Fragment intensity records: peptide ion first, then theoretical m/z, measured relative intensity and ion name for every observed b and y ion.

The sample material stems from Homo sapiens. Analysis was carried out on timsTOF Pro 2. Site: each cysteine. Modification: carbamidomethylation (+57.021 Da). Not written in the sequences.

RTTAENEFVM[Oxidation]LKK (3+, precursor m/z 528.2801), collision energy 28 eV
275.208:22 "y2"
317.701:21 "y5²⁺"
359.204:22 "b3"
388.292:18 "y3"
401.688:30 "b7²⁺"
430.241:37 "b4"
455.757:46 "y7²⁺"
475.222:40 "b8²⁺"
512.778:22 "y8²⁺"
524.757:17 "b9²⁺"
535.327:21 "y4"
559.283:28 "b5"
634.396:33 "y5"
673.326:61 "b6"
781.464:58 "y6"
802.369:100 "b7"
910.507:6 "y7"
949.437:9 "b8"
1024.550:12 "y8"
1153.592:15 "y9"
1195.541:15 "b10"
1308.625:16 "b11"

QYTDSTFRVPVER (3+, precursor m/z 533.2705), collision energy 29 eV
292.129:22 "b2"
403.230:29 "y3"
500.283:23 "y4"
502.288:35 "y8²⁺"
545.804:84 "y9²⁺"
599.351:28 "y5"
603.317:100 "y10²⁺"
653.841:46 "y11²⁺"
712.346:32 "b12²⁺"
735.373:44 "y12²⁺"
755.452:4 "y6"

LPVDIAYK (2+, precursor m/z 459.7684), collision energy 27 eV
310.176:30 "y2"
381.213:23 "y3"
425.239:29 "b4"
494.297:41 "y4"
538.324:9 "b5"
609.324:79 "y5"
609.361:10 "b6"
708.393:100 "y6"
805.445:75 "y7"

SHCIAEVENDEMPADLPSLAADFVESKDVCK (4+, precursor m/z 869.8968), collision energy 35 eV
285.129:24 "b5²⁺"
307.143:14 "y2"
385.129:16 "b3"
498.213:12 "b4"
521.239:31 "y4"
569.250:19 "b5"
578.240:17 "b10²⁺"
642.762:34 "b11²⁺"
698.293:32 "b6"
797.361:10 "b7"
833.411:25 "y15²⁺"
865.408:28 "y7"
889.953:51 "y16²⁺"
926.404:32 "b8"
947.467:32 "y17²⁺"
982.985:33 "y18²⁺"
1031.512:100 "y19²⁺"
1097.032:16 "y20²⁺"
1111.545:23 "y9"
1219.067:15 "y22²⁺"
1276.088:29 "y23²⁺"
1284.516:19 "b11"
1368.646:21 "y12"
1415.557:6 "b12"
1481.730:17 "y13"

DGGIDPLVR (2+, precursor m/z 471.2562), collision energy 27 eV
343.161:10 "b4"
387.271:11 "y3"
458.188:18 "b5"
484.324:100 "y4"
599.351:19 "y5"
712.435:8 "y6"
767.393:12 "b8"
769.457:19 "y7"
826.478:13 "y8"

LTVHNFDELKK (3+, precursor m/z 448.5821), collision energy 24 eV
275.208:59 "y2"
388.292:54 "y3"
447.240:15 "y7²⁺"
515.769:54 "y8²⁺"
517.334:30 "y4"
565.304:36 "y9²⁺"
565.309:37 "b5"
615.828:100 "y10²⁺"
632.361:22 "y5"
779.430:47 "y6"
827.405:30 "b7"
893.473:52 "y7"
956.447:31 "b8"
1030.532:14 "y8"
1129.600:17 "y9"

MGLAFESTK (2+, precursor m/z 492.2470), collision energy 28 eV
302.153:24 "b3"
464.235:45 "y4"
611.304:45 "y5"
682.341:100 "y6"
795.425:15 "y7"
852.446:83 "y8"

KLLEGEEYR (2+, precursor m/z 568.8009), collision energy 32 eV
338.182:100 "y2"
355.270:68 "b3"
467.225:53 "y3"
596.267:60 "y4"
653.289:48 "y5"
782.332:98 "y6"
799.420:23 "b7"
895.416:84 "y7"
962.483:19 "b8"
1008.500:68 "y8"

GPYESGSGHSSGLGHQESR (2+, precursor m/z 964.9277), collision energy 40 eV
519.252:35 "y4"
656.311:35 "y5"
713.333:15 "y6"
735.294:60 "b8"
872.353:59 "b9"
959.385:84 "b10"
970.470:56 "y9"
1057.502:100 "y10"

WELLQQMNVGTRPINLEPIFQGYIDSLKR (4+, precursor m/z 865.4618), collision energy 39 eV
316.129:60 "b2"
429.213:63 "b3"
447.756:37 "y7²⁺"
503.330:35 "y4"
540.296:56 "y9²⁺"
542.297:30 "b4"
613.830:61 "y10²⁺"
618.357:48 "y5"
670.356:49 "b5"
670.372:24 "y11²⁺"
718.898:100 "y12²⁺"
728.872:56 "b12²⁺"
731.441:74 "y6"
798.414:46 "b6"
833.940:39 "b14²⁺"
890.962:43 "b15²⁺"
894.504:23 "y7"
929.455:32 "b7"
947.504:41 "b16²⁺"
951.526:60 "y8"
953.525:12 "y16²⁺"
1012.025:50 "b17²⁺"
1043.498:28 "b8"
1060.552:48 "b18²⁺"
1079.584:36 "y9"
1117.094:34 "b19²⁺"
1142.566:27 "b9"
1159.137:30 "y20²⁺"
1208.671:16 "y21²⁺"
1226.653:16 "y10"
1265.693:31 "y22²⁺"
1436.790:32 "y12"
1459.271:29 "y25²⁺"

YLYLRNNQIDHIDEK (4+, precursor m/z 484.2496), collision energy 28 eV
276.155:52 "y2"
277.155:78 "b2"
391.182:100 "y3"
499.251:22 "y8²⁺"
504.266:86 "y4"
641.325:41 "y5"
691.345:60 "y11²⁺"
747.887:66 "y12²⁺"
756.352:9 "y6"
829.418:70 "y13²⁺"
829.918:64 "b13²⁺"
869.436:74 "y7"

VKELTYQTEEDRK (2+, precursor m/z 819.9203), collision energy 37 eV
547.283:66 "y4"
571.345:65 "b5"
734.408:78 "b6"
777.374:43 "y6"
905.432:100 "y7"
1068.496:28 "y8"
1169.543:33 "y9"
1221.600:29 "b10"

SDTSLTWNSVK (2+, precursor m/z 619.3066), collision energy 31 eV
333.213:89 "y3"
447.256:100 "y4"
605.278:52 "b6"
633.336:50 "y5"
734.383:64 "y6"
847.467:43 "y7"
934.499:37 "y8"
1035.547:28 "y9"

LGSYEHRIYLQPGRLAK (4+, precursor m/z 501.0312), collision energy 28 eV
321.208:56 "y6²⁺"
331.234:55 "y3"
422.209:45 "b7²⁺"
478.751:72 "b8²⁺"
544.357:84 "y5"
560.283:69 "b9²⁺"
641.409:100 "y6"
657.904:35 "y11²⁺"
726.433:40 "y12²⁺"
769.468:67 "y7"
790.955:45 "y13²⁺"
872.486:41 "y14²⁺"
882.552:47 "y8"
1045.615:36 "y9"
1158.699:24 "y10"